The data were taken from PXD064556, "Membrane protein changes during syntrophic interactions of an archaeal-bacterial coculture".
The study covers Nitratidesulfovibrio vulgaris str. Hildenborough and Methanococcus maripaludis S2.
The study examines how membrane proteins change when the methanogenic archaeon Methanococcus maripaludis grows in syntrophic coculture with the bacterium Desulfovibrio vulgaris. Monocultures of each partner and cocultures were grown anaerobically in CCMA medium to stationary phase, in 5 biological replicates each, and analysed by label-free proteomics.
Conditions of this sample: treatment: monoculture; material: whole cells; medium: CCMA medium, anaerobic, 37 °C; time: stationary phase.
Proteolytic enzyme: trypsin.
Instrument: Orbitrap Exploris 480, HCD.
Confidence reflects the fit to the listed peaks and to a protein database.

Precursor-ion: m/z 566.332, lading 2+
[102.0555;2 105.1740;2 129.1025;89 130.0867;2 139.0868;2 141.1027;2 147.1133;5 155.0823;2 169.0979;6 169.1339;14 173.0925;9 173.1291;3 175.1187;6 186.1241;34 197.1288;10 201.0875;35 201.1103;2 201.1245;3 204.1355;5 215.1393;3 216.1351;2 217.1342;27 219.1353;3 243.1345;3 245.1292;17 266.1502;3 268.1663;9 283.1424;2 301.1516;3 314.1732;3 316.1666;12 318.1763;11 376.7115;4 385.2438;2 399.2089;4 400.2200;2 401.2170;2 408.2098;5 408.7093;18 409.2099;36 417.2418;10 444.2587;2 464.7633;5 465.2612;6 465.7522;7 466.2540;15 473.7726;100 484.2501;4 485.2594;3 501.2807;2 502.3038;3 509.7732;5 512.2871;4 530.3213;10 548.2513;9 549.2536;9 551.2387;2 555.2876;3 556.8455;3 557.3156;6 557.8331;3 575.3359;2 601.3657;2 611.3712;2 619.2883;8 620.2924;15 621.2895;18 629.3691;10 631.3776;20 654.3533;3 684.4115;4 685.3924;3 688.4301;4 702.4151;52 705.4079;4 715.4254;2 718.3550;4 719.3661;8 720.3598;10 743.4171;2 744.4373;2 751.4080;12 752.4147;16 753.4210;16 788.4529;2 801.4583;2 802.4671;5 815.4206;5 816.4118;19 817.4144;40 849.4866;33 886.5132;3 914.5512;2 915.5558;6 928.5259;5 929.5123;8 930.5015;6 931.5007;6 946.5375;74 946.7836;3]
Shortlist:
- GKPFATLVNGK - confident, 99%
Mods: none | Elemental formula: C52H86N14O14 | Theoretical neutral mass: 1130.6448 Da | Backbone bonds with an ion: 9 of 10 | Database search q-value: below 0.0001 | Protein match: Dihydroorotase (pyrC, Q6LYI2) | Protein's organism: Methanococcus maripaludis
Peak identities: 147.11: y1+ | 204.14: y2+ | 318.18: y3+ | 417.24: y4+ | 530.32: y5+ | 631.38: y6+ | 702.42: y7+ | 849.49: y8+ | 946.54: y9+ | 473.77: y9++ | 186.12: b2+ | 501.28: b5+ | 715.43: b7+ | 928.53: b9+ | 464.76: b9++ | 129.10: y1-H2O+ | 130.09: y1-NH3+ | 301.15: y3-NH3+ | 400.22: y4-NH3+ | 684.41: y7-H2O+ | 685.39: y7-NH3+ | 929.51: y9-NH3+ | 465.26: y9-NH3++ | 169.10: b2-NH3+ | 266.15: b3-NH3+ | 484.25: b5-NH3+ | 557.32: precursor-H2O++ | 316.17: int PFA | 385.24: int ATLV | 444.26: int KPFA | 629.37: int PFATLV
Probable co-eluting peptide: AELPVAPM(+15.99)ER, 2+, precursor 564.79. Ions: 175.12: y1+ | 201.09: b2+ | 314.17: b3+ | 548.25: y4+ | 619.29: y5+ | 718.36: y6+